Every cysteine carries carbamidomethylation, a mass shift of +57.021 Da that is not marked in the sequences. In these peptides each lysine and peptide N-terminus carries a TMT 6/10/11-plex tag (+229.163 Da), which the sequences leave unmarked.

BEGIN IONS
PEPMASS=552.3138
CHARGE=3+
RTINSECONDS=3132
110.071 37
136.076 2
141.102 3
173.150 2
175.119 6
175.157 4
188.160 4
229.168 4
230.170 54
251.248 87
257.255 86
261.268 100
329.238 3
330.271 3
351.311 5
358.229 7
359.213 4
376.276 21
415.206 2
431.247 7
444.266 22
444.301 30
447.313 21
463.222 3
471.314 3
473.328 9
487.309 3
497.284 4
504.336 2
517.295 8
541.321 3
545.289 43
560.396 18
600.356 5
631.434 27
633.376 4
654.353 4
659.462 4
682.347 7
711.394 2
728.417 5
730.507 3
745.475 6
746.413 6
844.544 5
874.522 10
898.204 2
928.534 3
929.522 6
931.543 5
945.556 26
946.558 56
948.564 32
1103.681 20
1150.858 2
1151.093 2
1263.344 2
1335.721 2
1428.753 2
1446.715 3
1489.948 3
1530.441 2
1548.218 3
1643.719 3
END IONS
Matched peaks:
376.276  y1
447.313  y2
560.396  y3
631.434  y4
730.507  y5
844.544  y6
431.247  b2
545.289  b3
682.347  b4
463.222  b6²⁺
517.295  a3
654.353  a4
110.071  Imm-H
230.170  whole tag
Likeliest peptide: SNNHENVALAK
Confidence: confident
Runners-up: none
Modifications: only the fixed ones | Calculated monoisotopic mass: 1653.9204 Da | Precursor mass error: -0.5 ppm | Share of listed intensity explained: 30% | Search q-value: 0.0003 | Observed mass: 1653.920 Da | Residues the ladder does not order: S1-N2

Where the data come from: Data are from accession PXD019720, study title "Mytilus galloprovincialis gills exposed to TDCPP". Sampled organism(s): Mytilus galloprovincialis. Experimental condition: run type: fraction series; material: gills; mixed conditions: control, solvent control (acetone) and TDCPP 10 µg/L at 7 and 28 days; extract: high pH reversed-phase peptide fraction; fraction: fraction 4. Digestion protease: trypsin. Measured on LTQ Orbitrap Elite.